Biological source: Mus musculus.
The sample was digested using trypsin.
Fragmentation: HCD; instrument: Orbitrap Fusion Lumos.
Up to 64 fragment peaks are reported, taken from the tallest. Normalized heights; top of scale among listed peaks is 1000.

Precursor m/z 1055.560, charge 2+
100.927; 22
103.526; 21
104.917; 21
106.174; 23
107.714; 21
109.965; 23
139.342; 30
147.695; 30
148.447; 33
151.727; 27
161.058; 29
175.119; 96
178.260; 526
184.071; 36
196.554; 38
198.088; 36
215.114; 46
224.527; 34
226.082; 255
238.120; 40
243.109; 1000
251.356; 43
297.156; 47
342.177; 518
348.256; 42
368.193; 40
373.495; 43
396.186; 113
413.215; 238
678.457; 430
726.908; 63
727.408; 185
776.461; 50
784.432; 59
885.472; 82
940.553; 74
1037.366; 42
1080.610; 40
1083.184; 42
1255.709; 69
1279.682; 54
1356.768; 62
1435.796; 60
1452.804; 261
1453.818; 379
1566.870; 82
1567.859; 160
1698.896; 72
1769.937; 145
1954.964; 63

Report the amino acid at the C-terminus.
Arginine, written R.

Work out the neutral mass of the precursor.
The value is 2109.105 Da, the product of (m/z − 1.00728) and 2.

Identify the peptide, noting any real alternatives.
NQVAMNPTNTVFDAK(+304.21)R, almost certain, 99%

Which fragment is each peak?
175.119	y(1)
215.114	a(2)
226.082	b(2)-NH3
243.109	b(2)
342.177	b(3)
396.186	b(4)-NH3
413.215	b(4)
678.457	y(3)
726.908	y(10)++
776.461	y(4)-NH3
940.553	y(5)
1435.796	y(10)-NH3
1452.804	y(10)
1453.818	y(10) 13C

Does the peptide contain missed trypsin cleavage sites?
1 found, after K15.

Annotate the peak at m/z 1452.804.
Ion: y(10). m/z: 1452.804. Corresponds to the last 10 residues (PTNTVFDAKR), charge 1+.